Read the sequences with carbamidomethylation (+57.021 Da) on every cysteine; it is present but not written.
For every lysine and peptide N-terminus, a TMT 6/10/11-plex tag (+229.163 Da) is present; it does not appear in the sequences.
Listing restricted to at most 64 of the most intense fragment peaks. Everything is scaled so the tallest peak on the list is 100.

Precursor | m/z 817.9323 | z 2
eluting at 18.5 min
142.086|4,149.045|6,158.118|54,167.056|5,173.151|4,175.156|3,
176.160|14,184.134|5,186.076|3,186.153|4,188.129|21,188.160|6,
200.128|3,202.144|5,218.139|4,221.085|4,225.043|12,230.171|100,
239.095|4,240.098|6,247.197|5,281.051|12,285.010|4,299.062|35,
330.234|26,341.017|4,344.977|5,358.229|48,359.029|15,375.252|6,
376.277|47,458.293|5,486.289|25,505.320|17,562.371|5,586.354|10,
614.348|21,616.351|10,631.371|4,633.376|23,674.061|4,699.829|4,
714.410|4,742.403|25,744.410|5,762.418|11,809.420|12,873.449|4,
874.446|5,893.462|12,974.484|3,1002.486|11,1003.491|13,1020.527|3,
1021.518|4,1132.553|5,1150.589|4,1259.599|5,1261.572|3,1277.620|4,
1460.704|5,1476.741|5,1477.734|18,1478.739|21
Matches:
1) QQQQMEQEK [secure]
Theoretical neutral mass: 1633.8500 Da
Precursor error: +0.1 ppm
Matched intensity: 57%
Backbone bonds with an ion: 8 of 8
Source protein: Plectin (Plec, Q9QXS1)
Species: Mus musculus
Order not fixed by the main ion series: none
Peak labels: 376.28 -> y1, 505.32 -> y2, 633.38 -> y3, 762.42 -> y4, 893.46 -> y5, 1021.52 -> y6, 1277.62 -> y8, 358.23 -> b1, 486.29 -> b2, 614.35 -> b3, 742.40 -> b4, 873.45 -> b5, 1002.49 -> b6, 1259.60 -> b8, 616.35 -> y3-NH3, 744.41 -> y4-H2O, 1132.55 -> y7-NH3, 330.23 -> a1, 458.29 -> a2, 586.35 -> a3, 714.41 -> a4, 809.42 -> prec-NH3^2, 230.17 -> whole tag, 1003.49 -> b6+i

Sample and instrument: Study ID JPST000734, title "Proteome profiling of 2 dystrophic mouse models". Sample source (organism): Mus musculus. The sample: strain: C57BL/6 background; material: tibialis anterior muscle; health: mixed: healthy and Duchenne muscular dystrophy models; time: 16 weeks of age; multiplexed genotypes: wild type, mdx, mdx52 (3 mice each); fraction: IEF fraction 61. Proteolytic enzyme: trypsin. The mass spectrometer used was Q Exactive, with HCD as the fragmentation method.